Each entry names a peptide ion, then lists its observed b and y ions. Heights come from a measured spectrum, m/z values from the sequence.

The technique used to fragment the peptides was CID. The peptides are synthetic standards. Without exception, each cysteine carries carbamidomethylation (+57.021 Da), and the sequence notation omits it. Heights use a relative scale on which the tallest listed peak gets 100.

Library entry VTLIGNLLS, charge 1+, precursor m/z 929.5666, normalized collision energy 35
427.292: 3 [b4], 503.282: 4 [y5], 598.356: 12 [b6], 616.366: 19 [y6], 711.440: 58 [b7], 729.451: 18 [y7],
824.524: 100 [b8]

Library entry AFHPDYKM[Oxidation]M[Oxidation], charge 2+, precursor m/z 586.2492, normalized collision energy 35
313.089: 5 [y2], 356.172: 52 [b3], 408.667: 5 [y6++], 441.184: 2 [y3], 477.196: 57 [y7++], 503.726: 4 [b8++],
550.731: 2 [y8++], 568.251: 20 [b5], 604.247: 11 [y4], 719.274: 4 [y5], 731.315: 2 [b6], 816.327: 100 [y6],
859.410: 9 [b7], 953.386: 2 [y7]

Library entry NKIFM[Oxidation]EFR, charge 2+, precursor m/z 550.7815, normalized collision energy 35
175.119: 2 [y1], 243.145: 21 [b2], 252.152: 1 [b4++], 322.187: 30 [y2], 356.229: 41 [b3], 451.230: 3 [y3],
493.760: 16 [y7++], 503.298: 6 [b4], 598.265: 10 [y4], 650.333: 1 [b5], 745.334: 100 [y5], 779.376: 19 [b6],
858.418: 77 [y6], 926.444: 3 [b7]

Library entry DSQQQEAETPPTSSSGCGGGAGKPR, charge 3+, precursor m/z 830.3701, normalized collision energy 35
457.288: 1 [y4], 459.183: 5 [b4], 545.757: 2 [y12++], 587.242: 6 [b5], 589.273: 3 [y13++], 688.323: 2 [y15++],
699.390: 4 [y8], 716.285: 12 [b6], 736.849: 100 [y16++], 787.322: 62 [b7], 851.894: 35 [y18++], 887.413: 51 [y19++],
916.442: 10 [y10], 951.934: 39 [y20++], 1015.963: 30 [y21++], 1017.412: 33 [b9], 1079.993: 12 [y22++]

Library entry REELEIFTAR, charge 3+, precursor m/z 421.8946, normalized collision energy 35
175.119: 3 [y1], 246.156: 10 [y2], 247.640: 34 [y4++], 264.642: 3 [b4++], 286.151: 2 [b2], 304.182: 43 [y5++],
329.164: 30 [b5++], 347.204: 38 [y3], 368.703: 5 [y6++], 385.706: 73 [b6++], 415.194: 7 [b3], 459.240: 32 [b7++],
489.766: 1 [y8++], 494.272: 93 [y4], 509.764: 18 [b8++], 528.278: 23 [b4], 545.282: 2 [b9++], 554.288: 2 [y9++],
607.356: 20 [y5], 657.320: 100 [b5], 736.399: 1 [y6], 770.404: 27 [b6]

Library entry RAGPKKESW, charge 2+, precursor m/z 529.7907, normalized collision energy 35
205.097: 28 [y1], 228.146: 6 [b2], 285.167: 2 [b3], 292.129: 32 [y2], 319.708: 5 [b6++], 382.220: 4 [b4],
384.230: 37 [b7++], 421.172: 5 [y3], 427.746: 100 [b8++], 451.740: 17 [y8++], 510.315: 56 [b5], 549.267: 26 [y4],
638.410: 52 [b6], 767.452: 47 [b7], 774.414: 2 [y6], 831.436: 3 [y7], 854.484: 5 [b8], 902.473: 4 [y8]

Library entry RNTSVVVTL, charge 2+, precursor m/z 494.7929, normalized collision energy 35
233.150: 37 [y2], 332.218: 11 [y3], 372.199: 2 [b3], 378.722: 17 [b7++], 429.246: 100 [b8++], 431.286: 7 [y4],
558.299: 9 [b5], 657.368: 20 [b6], 756.436: 63 [b7], 857.484: 7 [b8]

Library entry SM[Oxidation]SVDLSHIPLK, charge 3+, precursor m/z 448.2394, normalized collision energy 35
147.113: 3 [y1], 235.075: 13 [b2], 304.200: 5 [y5++], 322.107: 2 [b3], 347.716: 1 [y6++], 357.250: 8 [y3],
404.258: 23 [y7++], 421.175: 11 [b4], 437.192: 3 [b8++], 461.771: 11 [y8++], 470.334: 3 [y4], 493.734: 1 [b9++],
511.306: 13 [y9++], 536.202: 5 [b5], 542.261: 3 [b10++], 554.822: 100 [y10++], 598.803: 7 [b11++], 607.393: 4 [y5],
628.339: 6 [y11++], 694.425: 2 [y6], 922.536: 2 [y8]

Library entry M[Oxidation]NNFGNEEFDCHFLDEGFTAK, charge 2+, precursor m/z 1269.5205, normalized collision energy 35
466.266: 12 [y4], 523.197: 46 [b4], 580.218: 8 [b5], 652.330: 83 [y6], 662.803: 8 [y11++], 694.261: 8 [b6],
720.317: 8 [y12++], 756.269: 8 [b12++], 767.357: 25 [y7], 823.304: 17 [b7], 880.441: 42 [y8], 886.346: 8 [b14++],
922.893: 12 [y15++], 952.346: 25 [b8], 979.915: 12 [y16++], 1008.380: 12 [b16++], 1008.426: 8 [y17++], 1027.510: 54 [y9],
1036.891: 12 [b17++], 1081.960: 29 [y18++], 1099.415: 4 [b9], 1110.425: 12 [b18++], 1138.981: 54 [y19++], 1164.568: 46 [y10],
1196.003: 29 [y20++], 1214.442: 67 [b10], 1324.599: 100 [y11], 1374.473: 8 [b11], 1439.626: 33 [y12], 1511.531: 25 [b12],
1586.694: 46 [y13], 1658.600: 25 [b13], 1715.737: 42 [y14], 1771.684: 25 [b14], 1844.780: 8 [y15], 1886.711: 46 [b15],
1958.823: 4 [y16]